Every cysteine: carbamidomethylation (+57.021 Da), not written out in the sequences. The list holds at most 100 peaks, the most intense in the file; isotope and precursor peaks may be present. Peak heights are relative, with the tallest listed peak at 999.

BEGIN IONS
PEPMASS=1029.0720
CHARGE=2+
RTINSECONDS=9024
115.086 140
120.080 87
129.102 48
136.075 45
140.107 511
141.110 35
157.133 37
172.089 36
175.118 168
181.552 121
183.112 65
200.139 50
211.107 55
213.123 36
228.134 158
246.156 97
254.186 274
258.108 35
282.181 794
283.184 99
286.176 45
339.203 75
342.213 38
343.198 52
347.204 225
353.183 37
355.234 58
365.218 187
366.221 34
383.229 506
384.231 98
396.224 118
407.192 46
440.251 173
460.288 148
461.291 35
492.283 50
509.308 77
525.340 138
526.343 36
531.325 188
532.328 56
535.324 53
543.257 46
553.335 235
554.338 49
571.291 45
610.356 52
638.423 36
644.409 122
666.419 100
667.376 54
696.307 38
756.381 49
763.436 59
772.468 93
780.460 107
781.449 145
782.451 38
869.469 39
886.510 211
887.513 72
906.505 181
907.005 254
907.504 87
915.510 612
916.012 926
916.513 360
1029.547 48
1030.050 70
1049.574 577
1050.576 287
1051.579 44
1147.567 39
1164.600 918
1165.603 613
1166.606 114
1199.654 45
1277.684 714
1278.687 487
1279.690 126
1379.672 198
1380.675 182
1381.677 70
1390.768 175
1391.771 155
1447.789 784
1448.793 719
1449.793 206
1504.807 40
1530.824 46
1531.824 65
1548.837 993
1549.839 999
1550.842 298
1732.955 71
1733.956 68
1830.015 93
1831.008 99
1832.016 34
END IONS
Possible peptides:
1. LNPK(prop)TGLIDYNQLALTAR	90%
Precursor mass error: -1.1 ppm | Share of listed intensity explained: 85% | Cleavages seen: 16 of 17 | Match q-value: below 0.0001 | Protein match: Serine hydroxymethyltransferase, mitochondrial (SHMT2, P34897)
Ion assignments: 136.08 is Imm-Y, 175.12 is y1, 200.14 is a2, 211.11 is b2-17, 228.13 is b2, 246.16 is y2, 254.19 is PK(prop)-28 internal, 282.18 is PK(prop) internal, 283.18 is PK(prop) internal iso1, 286.18 is K(prop)T internal, 343.20 is K(prop)TG internal, 347.20 is y3, 365.22 is PK(prop)T-18 internal, 366.22 is PK(prop)T-18 internal iso1, 383.23 is PK(prop)T internal, 384.23 is PK(prop)T internal iso1, 396.22 is NPK(prop) internal, 440.25 is PK(prop)TG internal, 460.29 is y4, 461.29 is y4 iso1, 492.28 is b4-17, 509.31 is b4, 531.33 is y5, 532.33 is y5 iso1, 553.34 is PK(prop)TGL internal, 554.34 is PK(prop)TGL internal iso1, 610.36 is b5, 644.41 is y6, 666.42 is PK(prop)TGLI internal, 667.38 is b6, 763.44 is b7-17, 772.47 is y7, 780.46 is b7, 886.51 is y8, 887.51 is y8 iso1, 906.51 is b16^2, 907.01 is b16^2 iso1, 907.50 is b16^2 iso2, 915.51 is y16^2, 916.01 is y16^2 iso1, 916.51 is y16^2 iso2, 1049.57 is y9, 1050.58 is y9 iso1, 1051.58 is y9 iso2, 1147.57 is y10-17, 1164.60 is y10, 1165.60 is y10 iso1, 1166.61 is y10 iso2, 1277.68 is y11, 1278.69 is y11 iso1, 1279.69 is y11 iso2, 1390.77 is y12, 1391.77 is y12 iso1, 1447.79 is y13, 1448.79 is y13 iso1, 1449.79 is y13 iso2, 1530.82 is y14-18, 1531.82 is y14-17, 1548.84 is y14, 1549.84 is y14 iso1, 1550.84 is y14 iso2, 1732.96 is y15, 1733.96 is y15 iso1, 1830.02 is y16, 1831.01 is y16 iso1, 1832.02 is y16 iso2

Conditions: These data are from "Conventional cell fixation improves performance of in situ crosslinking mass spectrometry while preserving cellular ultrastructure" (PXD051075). The study covers Escherichia coli and Homo sapiens. Conditions of this sample: strain: A549; material: cells; treatment: no fixation; dose: 1 mM labeling reagent; time: 30 min labeling; medium: Ham's F-12K with 10% FBS. The protease here was trypsin. Peptides were fragmented with HCD and the spectra were recorded on Orbitrap Eclipse.